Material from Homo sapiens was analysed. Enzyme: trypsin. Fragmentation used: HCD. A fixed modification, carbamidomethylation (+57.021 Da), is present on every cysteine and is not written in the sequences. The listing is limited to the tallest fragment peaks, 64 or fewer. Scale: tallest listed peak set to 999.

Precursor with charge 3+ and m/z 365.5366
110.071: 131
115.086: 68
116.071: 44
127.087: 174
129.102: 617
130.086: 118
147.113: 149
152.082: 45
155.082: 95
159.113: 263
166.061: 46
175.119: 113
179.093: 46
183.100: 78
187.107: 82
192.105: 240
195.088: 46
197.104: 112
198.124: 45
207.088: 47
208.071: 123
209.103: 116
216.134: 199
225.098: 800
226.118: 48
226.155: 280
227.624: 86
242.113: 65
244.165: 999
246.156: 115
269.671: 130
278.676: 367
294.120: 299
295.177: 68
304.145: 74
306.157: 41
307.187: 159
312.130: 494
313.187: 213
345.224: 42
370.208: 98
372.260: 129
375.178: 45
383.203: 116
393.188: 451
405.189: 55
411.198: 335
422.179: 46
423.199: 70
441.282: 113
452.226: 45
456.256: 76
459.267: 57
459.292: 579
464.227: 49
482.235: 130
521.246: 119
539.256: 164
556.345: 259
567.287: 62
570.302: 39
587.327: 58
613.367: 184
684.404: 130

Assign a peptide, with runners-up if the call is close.
SHSVAGPSKPK, 0.99

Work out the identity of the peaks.
110.071 [imm. H] | 127.087 [GP-CO internal] | 129.102 [y1-H2O+] | 130.086 [y1-NH3+] | 147.113 [y1+] | 155.082 [GP internal] | 159.113 [SV-CO internal] | 187.107 [SV internal] | 197.104 [a2+] | 198.124 [SK-H2O internal] | 207.088 [b2-H2O+] | 216.134 [SK internal] | 225.098 [b2+] | 226.118 [AGP internal] | 226.155 [y2-H2O+] | 242.113 [GPS internal] | 244.165 [y2+] | 269.671 [y5-H2O++] | 278.676 [y5++] | 294.120 [b3-H2O+] | 295.177 [PSK-H2O internal] | 307.187 [y6++] | 312.130 [b3+] | 313.187 [PSK internal] | 370.208 [GPSK internal] | 372.260 [y3+] | 383.203 [a4+] | 393.188 [b4-H2O+] | 411.198 [b4+] | 441.282 [y4-H2O+] | 459.292 [y4+] | 464.227 [b5-H2O+] | 482.235 [b5+] | 521.246 [b6-H2O+] | 539.256 [b6+] | 556.345 [y5+] | 613.367 [y6+] | 684.404 [y7+]

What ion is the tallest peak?
The signal at m/z 244.165 corresponds to y2+, namely the last 2 residues (PK), charge 1+.